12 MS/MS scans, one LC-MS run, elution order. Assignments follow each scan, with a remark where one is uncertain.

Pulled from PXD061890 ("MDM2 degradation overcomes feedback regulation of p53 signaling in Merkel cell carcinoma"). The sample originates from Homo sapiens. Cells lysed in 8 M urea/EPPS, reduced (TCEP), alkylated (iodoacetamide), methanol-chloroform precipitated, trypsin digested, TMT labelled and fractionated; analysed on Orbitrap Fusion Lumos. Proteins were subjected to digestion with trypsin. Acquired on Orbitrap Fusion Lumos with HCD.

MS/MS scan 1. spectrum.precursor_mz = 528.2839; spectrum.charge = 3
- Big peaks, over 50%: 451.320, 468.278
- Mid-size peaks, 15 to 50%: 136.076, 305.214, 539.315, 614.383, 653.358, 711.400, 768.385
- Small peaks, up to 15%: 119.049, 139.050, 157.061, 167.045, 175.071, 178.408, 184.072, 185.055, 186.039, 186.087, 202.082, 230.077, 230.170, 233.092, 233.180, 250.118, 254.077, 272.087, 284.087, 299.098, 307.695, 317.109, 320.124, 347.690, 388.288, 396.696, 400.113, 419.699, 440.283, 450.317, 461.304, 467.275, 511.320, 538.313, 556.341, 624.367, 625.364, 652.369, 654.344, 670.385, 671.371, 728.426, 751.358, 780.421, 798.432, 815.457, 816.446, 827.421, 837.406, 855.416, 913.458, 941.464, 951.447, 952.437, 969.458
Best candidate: [+304.2071]-YANN[+0.9840]SNYK[+304.2071] (fair, 80%); else [+304.2071]-YAN[+0.9840]NSNYK[+304.2071] (speculative, 15%)
The site of the modification is ambiguous.
Fragment assignments for the first candidate:
451.320	y1+
614.383	y2+
307.695	y2++
728.426	y3+
815.457	y4+
468.278	b1+
539.315	b2+
653.358	b3+
768.385	b4+
855.416	b5+
969.458	b6+
711.400	y3-NH3+
798.432	y4-NH3+
913.458	y5-NH3+
751.358	b4-NH3+
837.406	b5-H2O+
951.447	b6-H2O+
952.437	b6-NH3+
440.283	a1+
511.320	a2+
625.364	a3+
827.421	a5+
941.464	a6+
184.072	SN-H2O internal
186.087	AN internal
202.082	SN internal
230.077	NN[+0.9840] internal
299.098	NN[+0.9840]S-H2O internal
317.109	NN[+0.9840]S internal
136.076	imm. Y
305.214	tag ion

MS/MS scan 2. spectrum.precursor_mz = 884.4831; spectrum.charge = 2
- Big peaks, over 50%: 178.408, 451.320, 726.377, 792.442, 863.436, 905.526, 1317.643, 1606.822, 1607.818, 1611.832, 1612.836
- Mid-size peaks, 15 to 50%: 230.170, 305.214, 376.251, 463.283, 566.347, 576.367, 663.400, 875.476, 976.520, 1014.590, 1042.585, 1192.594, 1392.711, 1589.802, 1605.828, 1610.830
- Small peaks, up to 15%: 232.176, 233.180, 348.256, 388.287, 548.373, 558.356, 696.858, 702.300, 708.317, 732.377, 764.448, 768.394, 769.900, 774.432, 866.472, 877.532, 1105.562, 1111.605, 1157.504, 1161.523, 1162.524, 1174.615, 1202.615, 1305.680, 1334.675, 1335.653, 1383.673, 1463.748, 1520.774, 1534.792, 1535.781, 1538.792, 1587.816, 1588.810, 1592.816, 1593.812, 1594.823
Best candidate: [+304.2071]-ASLSELHC[+57.0215]DK[+304.2071] (firm, 99%)
Molecular formula: C63[13C]14H128N16[15N]4O24S; Calculated monoisotopic mass: 1766.9482 Da
Fragment assignments:
451.320	y1+
566.347	y2+
726.377	y3+
863.436	y4+
976.520	y5+
1105.562	y6+
1192.594	y7+
1305.680	y8+
1392.711	y9+
696.858	y9++
376.251	b1+
463.283	b2+
576.367	b3+
663.400	b4+
792.442	b5+
905.526	b6+
1042.585	b7+
1202.615	b8+
1317.643	b9+
558.356	b3-H2O+
774.432	b5-H2O+
348.256	a1+
548.373	a3+
764.448	a5+
877.532	a6+
1014.590	a7+
1174.615	a8+
875.476	precursor-H2O++
305.214	tag ion

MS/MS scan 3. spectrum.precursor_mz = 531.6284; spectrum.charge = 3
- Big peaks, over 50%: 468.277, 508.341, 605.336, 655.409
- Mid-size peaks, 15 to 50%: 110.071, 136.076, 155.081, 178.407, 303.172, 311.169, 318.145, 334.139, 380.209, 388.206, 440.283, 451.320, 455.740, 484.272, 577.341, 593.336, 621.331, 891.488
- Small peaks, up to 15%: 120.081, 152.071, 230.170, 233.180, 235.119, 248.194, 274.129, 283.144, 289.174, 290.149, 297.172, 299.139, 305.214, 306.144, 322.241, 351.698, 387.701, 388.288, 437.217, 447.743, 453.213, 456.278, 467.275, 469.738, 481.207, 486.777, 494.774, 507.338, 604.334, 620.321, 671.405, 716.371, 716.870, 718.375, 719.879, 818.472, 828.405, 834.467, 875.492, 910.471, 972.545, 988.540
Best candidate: [+304.2071]-YHP[+15.9949]GYFGK[+304.2071] (tentative, 60%); else [+304.2071]-YH[+15.9949]PGYFGK[+304.2071] (speculative, 10%); else something else (speculative, 30%)
The site of the modification is ambiguous.
Fragment assignments for the first candidate:
451.320	y1+
508.341	y2+
655.409	y3+
818.472	y4+
875.492	y5+
988.540	y6+
494.774	y6++
468.277	b1+
605.336	b2+
303.172	b2++
388.206	b4++
469.738	b5++
440.283	a1+
577.341	a2+
334.139	P[+15.9949]GY internal
481.207	P[+15.9949]GYF internal
110.071	imm. H
120.081	imm. F
136.076	imm. Y
305.214	tag ion

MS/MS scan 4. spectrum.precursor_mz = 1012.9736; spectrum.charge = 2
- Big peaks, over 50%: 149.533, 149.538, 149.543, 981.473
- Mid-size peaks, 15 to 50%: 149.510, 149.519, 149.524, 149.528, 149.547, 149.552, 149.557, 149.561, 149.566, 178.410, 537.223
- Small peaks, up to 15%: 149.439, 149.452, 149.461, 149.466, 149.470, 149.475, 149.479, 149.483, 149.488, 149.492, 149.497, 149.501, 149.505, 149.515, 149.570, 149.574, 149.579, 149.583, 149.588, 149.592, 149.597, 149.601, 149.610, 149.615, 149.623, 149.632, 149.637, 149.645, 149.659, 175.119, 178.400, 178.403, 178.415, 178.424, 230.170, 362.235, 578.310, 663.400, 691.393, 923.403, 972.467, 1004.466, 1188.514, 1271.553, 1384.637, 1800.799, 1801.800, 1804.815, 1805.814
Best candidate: [+304.2071]-GTDIM[+15.9949]YTGTLDC[+57.0215]W[+15.9949]R (tentative, 40%); else something else (tentative, 60%)
Fragment assignments:
175.119	y1+
537.223	y3+
923.403	y7+
362.235	b1+
578.310	b3+
691.393	b4+
663.400	a4+
1004.466	precursor-NH3++

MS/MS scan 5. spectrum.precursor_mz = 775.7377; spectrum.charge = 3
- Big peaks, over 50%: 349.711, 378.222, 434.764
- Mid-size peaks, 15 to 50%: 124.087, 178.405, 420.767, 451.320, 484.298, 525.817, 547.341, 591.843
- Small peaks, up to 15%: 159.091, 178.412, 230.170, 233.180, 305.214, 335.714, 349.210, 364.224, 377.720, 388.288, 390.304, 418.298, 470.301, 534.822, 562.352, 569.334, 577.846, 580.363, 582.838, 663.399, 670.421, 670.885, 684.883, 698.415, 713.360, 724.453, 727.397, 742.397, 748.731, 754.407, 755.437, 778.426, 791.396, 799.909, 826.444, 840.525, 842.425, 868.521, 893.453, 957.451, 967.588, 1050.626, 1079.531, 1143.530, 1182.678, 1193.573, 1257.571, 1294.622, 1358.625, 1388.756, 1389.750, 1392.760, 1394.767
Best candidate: [+304.2071]-IEHGIITNWDDM[+15.9949]EK[+304.2071] (firm, 99%)
Molecular formula: C90[13C]14H163N21[15N]4O32S; Calculated monoisotopic mass: 2324.1968 Da
Fragment assignments:
451.320	y1+
580.363	y2+
727.397	y3+
842.425	y4+
957.451	y5+
1143.530	y6+
1257.571	y7+
1358.625	y8+
418.298	b1+
547.341	b2+
967.588	b6+
484.298	b6++
534.822	b7++
1182.678	b8+
591.843	b8++
684.883	b9++
742.397	b10++
799.909	b11++
562.352	y2-H2O+
663.399	y3-CH4SO+
778.426	y4-CH4SO+
893.453	y5-CH4SO+
1079.531	y6-CH4SO+
1193.573	y7-CH4SO+
1294.622	y8-CH4SO+
1050.626	b7-H2O+
525.817	b7-H2O++
582.838	b8-H2O++
791.396	b11-NH3++
390.304	a1+
754.407	precursor-CH4SO+++
159.091	imm. W
305.214	tag ion

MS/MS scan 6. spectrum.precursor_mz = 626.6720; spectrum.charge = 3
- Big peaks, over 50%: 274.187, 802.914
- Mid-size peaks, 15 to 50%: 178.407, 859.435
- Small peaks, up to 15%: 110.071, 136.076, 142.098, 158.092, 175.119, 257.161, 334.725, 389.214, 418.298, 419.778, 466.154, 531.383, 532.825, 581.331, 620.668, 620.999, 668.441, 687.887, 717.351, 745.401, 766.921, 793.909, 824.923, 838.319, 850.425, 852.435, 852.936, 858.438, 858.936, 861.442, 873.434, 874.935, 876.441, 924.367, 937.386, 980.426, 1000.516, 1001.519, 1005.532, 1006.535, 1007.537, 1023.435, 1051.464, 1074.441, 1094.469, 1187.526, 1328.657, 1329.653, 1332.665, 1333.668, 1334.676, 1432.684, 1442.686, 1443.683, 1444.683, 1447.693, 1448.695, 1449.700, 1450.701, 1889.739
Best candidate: [+304.2071]-LLHVAVSDVNDDVR, carrying a sodium ion in place of a proton (+21.982 Da) at an undetermined site (good, 90%)
Fragment assignments:
175.119	y1+
274.187	y2+
389.214	y3+
717.351	y6+
418.298	b1+
531.383	b2+
668.441	b3+
334.725	b3++
419.778	b5++
581.331	b8++
687.887	b10++
745.401	b11++
802.914	b12++
158.092	y1-NH3+
257.161	y2-NH3+
924.367	y8-NH3+
1023.435	y9-NH3+
1094.469	y10-NH3+
1443.683	y13-NH3+
793.909	b12-H2O++
620.668	precursor-H2O+++
620.999	precursor-NH3+++
466.154	D[+21.9819]VND internal
110.071	imm. H
1444.683	y13-NH3+ iso1

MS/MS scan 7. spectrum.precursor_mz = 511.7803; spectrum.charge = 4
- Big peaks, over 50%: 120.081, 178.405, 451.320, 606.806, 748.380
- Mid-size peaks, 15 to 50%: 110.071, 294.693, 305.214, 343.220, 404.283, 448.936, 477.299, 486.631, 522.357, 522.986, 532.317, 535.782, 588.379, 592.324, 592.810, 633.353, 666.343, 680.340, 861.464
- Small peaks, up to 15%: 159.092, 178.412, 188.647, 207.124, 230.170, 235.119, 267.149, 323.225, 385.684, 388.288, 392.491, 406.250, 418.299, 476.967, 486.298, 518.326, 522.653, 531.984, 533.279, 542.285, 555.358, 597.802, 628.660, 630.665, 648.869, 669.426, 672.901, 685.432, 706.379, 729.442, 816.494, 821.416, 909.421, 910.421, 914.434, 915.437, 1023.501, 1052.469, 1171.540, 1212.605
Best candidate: [+304.2071]-VNDDLISEFPHK[+304.2071] + a sodium ion in place of a proton (+21.982 Da) (site open) (good, 90%)
Fragment assignments:
451.320	y1+
588.379	y2+
294.693	y2++
685.432	y3+
343.220	y3++
535.782	y6++
592.324	y7++
648.869	y8++
706.379	y9++
404.283	b1+
518.326	b2+
633.353	b3+
748.380	b4+
861.464	b5+
1212.605	b8+
207.124	PH-CO internal
235.119	PH internal
110.071	imm. H
120.081	imm. F
305.214	tag ion

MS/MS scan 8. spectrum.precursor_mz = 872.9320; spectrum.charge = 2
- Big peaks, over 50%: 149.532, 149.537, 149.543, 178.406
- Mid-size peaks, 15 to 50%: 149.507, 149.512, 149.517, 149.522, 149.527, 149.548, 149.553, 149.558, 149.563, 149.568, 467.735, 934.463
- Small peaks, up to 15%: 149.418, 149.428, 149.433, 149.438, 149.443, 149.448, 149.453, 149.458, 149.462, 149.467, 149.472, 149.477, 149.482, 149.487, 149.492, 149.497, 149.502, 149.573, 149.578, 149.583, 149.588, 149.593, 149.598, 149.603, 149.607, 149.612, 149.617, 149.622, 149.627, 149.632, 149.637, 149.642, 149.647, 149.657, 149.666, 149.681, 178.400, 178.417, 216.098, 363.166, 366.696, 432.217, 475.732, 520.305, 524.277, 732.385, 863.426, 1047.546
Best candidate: [+304.2071]-SQPDMAIM[+15.9949]AVNTF (fair, 70%); else something else (speculative, 30%)
Fragment assignments:
520.305	b2+
732.385	b4+
863.426	b5+
934.463	b6+
1047.546	b7+
363.166	y3-H2O+

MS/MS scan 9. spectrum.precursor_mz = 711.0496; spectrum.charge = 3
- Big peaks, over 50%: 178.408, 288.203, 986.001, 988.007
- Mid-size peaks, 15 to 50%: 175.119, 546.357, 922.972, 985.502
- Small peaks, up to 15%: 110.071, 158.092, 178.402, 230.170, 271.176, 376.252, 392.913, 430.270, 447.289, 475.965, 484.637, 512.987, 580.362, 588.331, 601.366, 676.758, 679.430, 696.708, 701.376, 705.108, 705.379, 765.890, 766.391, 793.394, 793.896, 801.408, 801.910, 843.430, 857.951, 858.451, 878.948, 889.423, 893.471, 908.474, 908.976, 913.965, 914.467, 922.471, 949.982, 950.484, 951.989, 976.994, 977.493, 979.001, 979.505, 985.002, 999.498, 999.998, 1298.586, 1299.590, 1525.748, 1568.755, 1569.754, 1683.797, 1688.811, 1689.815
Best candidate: [+304.2071]-AAVPSGASTGIYEALELR and a sodium ion in place of a proton (+21.982 Da), position not fixed by the fragments (tentative, 40%); else something else (tentative, 60%)
Fragment assignments:
175.119	y1+
288.203	y2+
601.366	y5+
793.394	y15++
376.252	b1+
447.289	b2+
546.357	b3+
158.092	y1-NH3+
271.176	y2-NH3+
1568.755	y15-NH3+
705.379	precursor-NH3+++
793.896	y15++ iso1
1569.754	y15-NH3+ iso1

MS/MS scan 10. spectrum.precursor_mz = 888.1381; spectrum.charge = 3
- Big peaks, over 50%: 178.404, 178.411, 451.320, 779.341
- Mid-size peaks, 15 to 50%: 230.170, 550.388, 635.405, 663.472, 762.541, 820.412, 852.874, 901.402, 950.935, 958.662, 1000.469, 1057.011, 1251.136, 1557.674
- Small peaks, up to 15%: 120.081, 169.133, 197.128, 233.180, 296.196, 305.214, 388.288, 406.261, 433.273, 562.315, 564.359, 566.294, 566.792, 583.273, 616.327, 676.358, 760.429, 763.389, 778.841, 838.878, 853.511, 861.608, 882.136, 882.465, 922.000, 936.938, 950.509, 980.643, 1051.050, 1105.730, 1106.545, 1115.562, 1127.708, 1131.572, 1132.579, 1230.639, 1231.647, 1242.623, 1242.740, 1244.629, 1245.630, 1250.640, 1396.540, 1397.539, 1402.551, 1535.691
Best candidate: no confident match

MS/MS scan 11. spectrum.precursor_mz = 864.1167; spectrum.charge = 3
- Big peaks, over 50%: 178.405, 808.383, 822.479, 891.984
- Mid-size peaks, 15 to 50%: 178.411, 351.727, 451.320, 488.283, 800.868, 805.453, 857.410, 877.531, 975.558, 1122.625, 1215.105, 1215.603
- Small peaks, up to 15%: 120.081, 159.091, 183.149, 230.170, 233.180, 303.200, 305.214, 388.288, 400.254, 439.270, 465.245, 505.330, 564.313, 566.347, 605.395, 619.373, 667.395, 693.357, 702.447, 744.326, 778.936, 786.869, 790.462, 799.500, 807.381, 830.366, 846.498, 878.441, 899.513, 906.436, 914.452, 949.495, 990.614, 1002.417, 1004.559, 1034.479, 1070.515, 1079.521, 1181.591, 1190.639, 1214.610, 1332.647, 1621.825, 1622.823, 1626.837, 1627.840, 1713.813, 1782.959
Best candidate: unidentified

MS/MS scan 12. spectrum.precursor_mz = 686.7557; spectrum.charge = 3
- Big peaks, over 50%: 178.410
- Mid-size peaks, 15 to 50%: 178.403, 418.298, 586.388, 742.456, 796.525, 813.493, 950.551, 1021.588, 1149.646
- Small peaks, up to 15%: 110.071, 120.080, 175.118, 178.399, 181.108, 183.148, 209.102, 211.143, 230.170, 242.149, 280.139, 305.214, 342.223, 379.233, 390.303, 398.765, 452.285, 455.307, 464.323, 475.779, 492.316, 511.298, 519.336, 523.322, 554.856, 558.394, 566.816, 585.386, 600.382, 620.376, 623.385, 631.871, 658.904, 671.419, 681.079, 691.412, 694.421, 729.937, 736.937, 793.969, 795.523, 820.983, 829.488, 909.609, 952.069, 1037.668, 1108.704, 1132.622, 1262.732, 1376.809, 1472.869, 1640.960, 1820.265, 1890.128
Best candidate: [+304.2071]-IPAPLLQAHAAAQALLR (firm, 99%)
Molecular formula: C88[13C]7H161N25[15N]2O23; Calculated monoisotopic mass: 2057.2434 Da
Fragment assignments:
175.118	y1+
600.382	y5+
671.419	y6+
742.456	y7+
813.493	y8+
950.551	y9+
475.779	y9++
1021.588	y10+
511.298	y10++
1149.646	y11+
1262.732	y12+
631.871	y12++
1472.869	y14+
736.937	y14++
1640.960	y16+
820.983	y16++
418.298	b1+
586.388	b3+
796.525	b5+
909.609	b6+
1037.668	b7+
1108.704	b8+
623.385	b9++
658.904	b10++
694.421	b11++
729.937	b12++
793.969	b13++
829.488	b14++
1132.622	y11-NH3+
566.816	y11-NH3++
390.303	a1+
558.394	a3+
681.079	precursor-NH3+++
181.108	AH-CO internal
183.148	PL-CO internal
209.102	AH internal
211.143	PL internal
242.149	LQ internal
280.139	AHA internal
379.233	PAPL internal
452.285	PLLQ internal
492.316	PAPLL internal
523.322	PLLQA internal
620.376	PAPLLQ internal
110.071	imm. H
305.214	tag ion